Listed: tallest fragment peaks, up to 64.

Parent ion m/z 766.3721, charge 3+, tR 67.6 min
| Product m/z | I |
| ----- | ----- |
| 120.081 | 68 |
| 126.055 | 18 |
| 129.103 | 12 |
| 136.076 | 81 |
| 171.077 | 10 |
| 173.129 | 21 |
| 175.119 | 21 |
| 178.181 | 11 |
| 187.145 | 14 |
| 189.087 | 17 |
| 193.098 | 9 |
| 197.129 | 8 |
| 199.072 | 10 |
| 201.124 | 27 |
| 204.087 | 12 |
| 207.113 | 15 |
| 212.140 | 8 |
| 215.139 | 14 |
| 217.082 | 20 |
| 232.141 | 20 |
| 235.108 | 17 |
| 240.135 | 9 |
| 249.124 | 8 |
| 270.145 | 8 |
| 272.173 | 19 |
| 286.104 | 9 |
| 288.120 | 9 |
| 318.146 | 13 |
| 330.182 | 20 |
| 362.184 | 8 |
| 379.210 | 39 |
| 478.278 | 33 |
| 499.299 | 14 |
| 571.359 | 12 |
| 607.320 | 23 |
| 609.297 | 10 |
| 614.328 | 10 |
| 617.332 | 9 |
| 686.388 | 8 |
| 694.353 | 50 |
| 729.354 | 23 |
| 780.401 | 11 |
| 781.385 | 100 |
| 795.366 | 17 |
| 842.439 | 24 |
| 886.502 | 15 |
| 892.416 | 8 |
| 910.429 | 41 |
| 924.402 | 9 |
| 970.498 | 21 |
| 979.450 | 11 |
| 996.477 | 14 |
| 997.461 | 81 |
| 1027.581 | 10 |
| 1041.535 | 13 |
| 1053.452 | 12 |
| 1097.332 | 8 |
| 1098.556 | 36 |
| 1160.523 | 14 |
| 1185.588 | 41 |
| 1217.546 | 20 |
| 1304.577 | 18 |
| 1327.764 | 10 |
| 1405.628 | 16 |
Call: LSFTSVGSITSGYSQ[Deamidated]SSQ[Deamidated]VFGR
Certainty: very high, 99%
Theoretical neutral mass: 2296.0859 Da | Precursor error: +3.7 ppm | Share of listed intensity explained: 65% | Bonds covered: 14 of 21 | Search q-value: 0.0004
Peaks accounted for: 120.08 -> F immonium | 136.08 -> Y immonium | 171.08 -> TS-H2O internal | 173.13 -> a2 | 175.12 -> y1 | 187.15 -> IT-CO internal | 189.09 -> TS internal | 197.13 -> IT-H2O internal | 199.07 -> SQ[Deamidated]-H2O internal | 201.12 -> b2 | 207.11 -> SF-CO internal | 215.14 -> IT internal | 217.08 -> SQ[Deamidated] internal | 232.14 -> y2 | 235.11 -> SF internal | 249.12 -> FT internal | 330.18 -> b3-H2O | 362.18 -> y3-NH3 | 379.21 -> y3 | 478.28 -> y4 | 607.32 -> y5 | 617.33 -> b6-H2O | 694.35 -> y6 | 781.39 -> y7 | 892.42 -> y8-H2O | 910.43 -> y8 | 979.45 -> y9-H2O | 997.46 -> y9 | 1160.52 -> y10 | 1217.55 -> y11 | 1304.58 -> y12 | 1405.63 -> y13

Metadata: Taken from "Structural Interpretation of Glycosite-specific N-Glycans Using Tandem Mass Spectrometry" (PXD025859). Proteins were cut into peptides with trypsin. Fragment spectra were generated by HCD and measured on Orbitrap Fusion Lumos.